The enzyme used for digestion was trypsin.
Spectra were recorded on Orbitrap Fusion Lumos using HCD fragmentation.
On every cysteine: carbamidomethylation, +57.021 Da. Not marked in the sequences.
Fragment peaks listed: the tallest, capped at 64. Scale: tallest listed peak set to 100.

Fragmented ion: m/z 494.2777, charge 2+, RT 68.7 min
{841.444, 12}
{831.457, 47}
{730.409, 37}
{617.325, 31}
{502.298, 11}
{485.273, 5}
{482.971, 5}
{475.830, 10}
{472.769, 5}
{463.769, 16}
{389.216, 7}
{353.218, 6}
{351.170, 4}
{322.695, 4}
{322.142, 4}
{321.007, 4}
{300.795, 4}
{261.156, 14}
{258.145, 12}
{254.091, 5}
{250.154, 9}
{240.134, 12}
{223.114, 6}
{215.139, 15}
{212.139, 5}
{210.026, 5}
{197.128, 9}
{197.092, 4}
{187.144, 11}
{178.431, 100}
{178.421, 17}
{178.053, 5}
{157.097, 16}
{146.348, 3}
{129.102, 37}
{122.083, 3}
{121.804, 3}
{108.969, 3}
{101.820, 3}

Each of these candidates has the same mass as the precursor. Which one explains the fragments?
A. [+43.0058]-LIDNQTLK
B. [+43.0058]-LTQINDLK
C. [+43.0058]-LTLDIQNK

Select C ([+43.0058]-LTLDIQNK).

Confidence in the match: fairly confident, 85%
Ions assigned:
y2: 261.156
y3: 389.216
y4: 502.298
y5: 617.325
y6: 730.409
y7: 831.457
b1: 157.097
b2: 258.145
b7: 841.444
b2-18: 240.134
b3-18: 353.218
a1: 129.102
precursor-18^2+: 485.273
internal-TL-28: 187.144
internal-TL-18: 197.128
internal-TL: 215.139